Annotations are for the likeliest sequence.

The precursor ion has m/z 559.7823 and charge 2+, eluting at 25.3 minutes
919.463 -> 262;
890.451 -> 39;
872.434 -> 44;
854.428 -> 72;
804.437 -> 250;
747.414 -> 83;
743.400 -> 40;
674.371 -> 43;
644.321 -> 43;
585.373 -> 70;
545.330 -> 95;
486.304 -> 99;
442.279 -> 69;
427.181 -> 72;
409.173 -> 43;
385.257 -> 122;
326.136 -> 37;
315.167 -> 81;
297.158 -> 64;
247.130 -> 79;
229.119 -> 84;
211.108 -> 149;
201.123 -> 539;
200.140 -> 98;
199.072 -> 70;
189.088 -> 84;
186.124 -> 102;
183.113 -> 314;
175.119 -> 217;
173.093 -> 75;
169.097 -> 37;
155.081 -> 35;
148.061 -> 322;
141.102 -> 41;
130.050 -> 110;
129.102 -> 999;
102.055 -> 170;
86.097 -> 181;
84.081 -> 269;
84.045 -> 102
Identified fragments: 148.061 = y1 +E, 247.130 = y2 +V, 545.330 = y5 +GKL, 674.371 = y6 +E, 890.451 = y8 +DT, 229.119 = b2 +EV, 872.434 = b8, 130.050 = y1-H2O, 211.108 = b2-H2O, 326.136 = b3-H2O, 427.181 = b4-H2O, 854.428 = b8-H2O, 102.055 = a1, 201.123 = a2, 297.158 = internal EGK-H2O, 315.167 = internal EGK, 84.045 = E-H2O immonium, 84.081 = K-NH3 immonium, 86.097 = L/I immonium
Call: EVDTEGKLVE
Confidence in the match: confident, 99%
Monoisotopic mass: 1117.5503 Da
Explained intensity: 45%
Cleavages seen: 5 of 9
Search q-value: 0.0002
Order taken from the database: E1-V2, D3-T4, G6-L8

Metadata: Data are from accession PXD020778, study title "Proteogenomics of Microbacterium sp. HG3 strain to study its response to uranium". The specimen is from Microbacterium sp. Sample details: strain: HG3. The peptides come from proteins digested with trypsin. The data come from Q Exactive HF.